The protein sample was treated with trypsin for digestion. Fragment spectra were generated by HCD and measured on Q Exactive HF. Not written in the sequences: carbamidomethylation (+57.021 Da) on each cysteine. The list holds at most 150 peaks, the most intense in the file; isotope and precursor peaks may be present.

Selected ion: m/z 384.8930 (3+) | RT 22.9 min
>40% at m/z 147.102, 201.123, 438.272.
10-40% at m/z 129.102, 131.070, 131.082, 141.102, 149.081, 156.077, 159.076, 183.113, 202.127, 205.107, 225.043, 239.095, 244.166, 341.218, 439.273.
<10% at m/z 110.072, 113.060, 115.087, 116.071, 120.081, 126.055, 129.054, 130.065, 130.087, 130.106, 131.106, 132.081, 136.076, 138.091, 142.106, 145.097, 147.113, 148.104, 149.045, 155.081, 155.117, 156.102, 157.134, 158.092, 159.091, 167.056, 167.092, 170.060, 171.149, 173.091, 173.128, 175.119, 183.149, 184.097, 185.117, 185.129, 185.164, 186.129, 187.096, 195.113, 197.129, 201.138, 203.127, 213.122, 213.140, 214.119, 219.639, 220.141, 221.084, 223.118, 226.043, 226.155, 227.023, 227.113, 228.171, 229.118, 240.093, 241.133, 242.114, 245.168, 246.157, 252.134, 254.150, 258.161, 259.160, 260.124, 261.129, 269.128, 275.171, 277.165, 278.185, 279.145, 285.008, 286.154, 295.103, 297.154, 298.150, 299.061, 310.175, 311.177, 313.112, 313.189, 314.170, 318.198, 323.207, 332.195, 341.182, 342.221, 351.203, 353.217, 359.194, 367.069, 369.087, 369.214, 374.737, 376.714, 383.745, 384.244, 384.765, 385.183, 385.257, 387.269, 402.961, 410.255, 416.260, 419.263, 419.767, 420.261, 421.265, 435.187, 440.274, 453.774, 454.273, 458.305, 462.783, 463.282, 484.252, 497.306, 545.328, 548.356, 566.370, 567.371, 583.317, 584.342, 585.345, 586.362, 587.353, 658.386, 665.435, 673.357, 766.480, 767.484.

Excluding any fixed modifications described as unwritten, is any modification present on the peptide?
Modifications to report: none.

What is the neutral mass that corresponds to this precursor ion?
With 1.00728 as the proton mass, (m/z − 1.00728) × 3 = 1151.657 Da.

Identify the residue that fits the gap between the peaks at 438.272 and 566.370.
The peaks are 128.098 apart, matching lysine (K) with residue mass 128.095.

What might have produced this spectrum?
DLSATVKPPPK
Posterior probability: 99%

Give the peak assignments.
a2 = 201.123; y4 = 438.272; y1-H2O = 129.102; y3 = 341.218; y2 = 244.166; a2 isotope = 202.127; y4 isotope = 439.273; y5 = 566.370; y7 = 766.480; internal SAT-H2O = 242.114; b2 = 229.118; internal SAT = 260.124; y9++ = 462.783; y1 = 147.113; y3-H2O = 323.207; y6 = 665.435; y4++ = 219.639; y4-H2O = 420.261; y9-H2O++ = 453.774; y2-H2O = 226.155; y1-NH3 = 130.087; y3 isotope = 342.221; y7 isotope = 767.484; y7-H2O++ = 374.737; y2 isotope = 245.168; y4++ isotope = 220.141; y5 isotope = 567.371; y9++ isotope = 463.282; internal SATV = 359.194; y4-H2O isotope = 421.265; y1-H2O isotope = 130.106; y9-H2O++ isotope = 454.273; y4 2nd isotope = 440.274; y5-NH3++ = 275.171; y8-H2O++ = 410.255; internal SAT isotope = 261.129; y8++ = 419.263

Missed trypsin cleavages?
No, none.

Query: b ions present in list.
b2.